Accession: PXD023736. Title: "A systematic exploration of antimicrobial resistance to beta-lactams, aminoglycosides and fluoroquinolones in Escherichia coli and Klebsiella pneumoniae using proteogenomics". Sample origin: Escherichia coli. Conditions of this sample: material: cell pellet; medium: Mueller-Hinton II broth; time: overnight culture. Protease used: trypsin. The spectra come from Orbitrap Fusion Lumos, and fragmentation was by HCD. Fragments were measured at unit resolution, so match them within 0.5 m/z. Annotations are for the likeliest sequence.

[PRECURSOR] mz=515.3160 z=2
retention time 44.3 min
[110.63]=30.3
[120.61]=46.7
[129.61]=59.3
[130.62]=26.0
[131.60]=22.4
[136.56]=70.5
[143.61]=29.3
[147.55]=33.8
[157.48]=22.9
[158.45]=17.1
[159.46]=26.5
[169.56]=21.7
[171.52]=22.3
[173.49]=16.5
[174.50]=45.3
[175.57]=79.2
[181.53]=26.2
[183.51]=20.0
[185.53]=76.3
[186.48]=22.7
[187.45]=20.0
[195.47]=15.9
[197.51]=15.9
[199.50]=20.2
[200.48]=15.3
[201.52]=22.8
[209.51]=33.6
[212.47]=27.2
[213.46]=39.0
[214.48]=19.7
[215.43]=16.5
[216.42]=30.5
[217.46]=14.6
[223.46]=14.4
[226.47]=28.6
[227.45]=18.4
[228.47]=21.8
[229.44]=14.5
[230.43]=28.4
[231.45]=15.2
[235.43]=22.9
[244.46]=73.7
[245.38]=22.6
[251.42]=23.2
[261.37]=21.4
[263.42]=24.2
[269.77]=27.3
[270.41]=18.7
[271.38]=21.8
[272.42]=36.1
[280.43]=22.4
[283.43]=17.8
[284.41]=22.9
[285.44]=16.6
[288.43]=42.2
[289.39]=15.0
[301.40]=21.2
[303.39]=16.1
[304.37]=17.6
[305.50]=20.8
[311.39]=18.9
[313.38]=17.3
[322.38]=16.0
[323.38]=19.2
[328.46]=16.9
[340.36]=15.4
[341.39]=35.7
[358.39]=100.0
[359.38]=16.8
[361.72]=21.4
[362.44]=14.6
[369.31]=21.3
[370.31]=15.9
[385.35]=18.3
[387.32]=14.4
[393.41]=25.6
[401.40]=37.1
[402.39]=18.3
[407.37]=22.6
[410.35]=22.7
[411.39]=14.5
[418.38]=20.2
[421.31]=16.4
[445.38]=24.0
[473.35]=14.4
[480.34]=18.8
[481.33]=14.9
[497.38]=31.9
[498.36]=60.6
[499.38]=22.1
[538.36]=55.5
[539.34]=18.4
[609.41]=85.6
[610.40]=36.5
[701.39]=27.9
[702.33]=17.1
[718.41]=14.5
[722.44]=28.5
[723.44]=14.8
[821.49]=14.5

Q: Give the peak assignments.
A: y2 = 288.43; y3 = 401.40; b4 = 421.31; y4 = 538.36; y4 13C = 539.34; y5 = 609.41; y5 13C = 610.40; y6 = 722.44; y6 13C = 723.44

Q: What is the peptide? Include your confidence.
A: (pyro)-QPVIAHLIR (98%)

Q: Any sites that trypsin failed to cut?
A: No.